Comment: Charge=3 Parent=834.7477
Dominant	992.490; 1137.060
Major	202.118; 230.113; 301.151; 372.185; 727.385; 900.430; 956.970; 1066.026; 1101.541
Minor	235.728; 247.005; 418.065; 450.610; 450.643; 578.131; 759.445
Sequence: [Carbamidomethyl]-TAAAFALAC[Carbamidomethyl]DQAGVPLQRYEHR - 0.35; else anything else - 0.65
Neutral mass: 2501.221 Da
Assignments: 202.118 is a2 | 230.113 is b2 | 301.151 is b3 | 372.185 is b4 | 727.385 is y12++ | 900.430 is y15++ | 956.970 is y16++ | 992.490 is y17++ | 1066.026 is y18++ | 1101.541 is y19++ | 1137.060 is y20++

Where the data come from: Biological source: Mycolicibacterium smegmatis. Conditions of this sample: material: cells; genotype: ApeB-FLAG; treatment: anhydrotetracycline induction; dose: 10 ng/mL anhydrotetracycline; time: exponential phase (6 h); medium: Middlebrook 7H9 with 0.2% glycerol and 0.05% Tween 80; extract: anti-FLAG immunoprecipitation eluate. The digest was prepared with trypsin. Fragmentation by HCD; spectra measured on Orbitrap Fusion Lumos.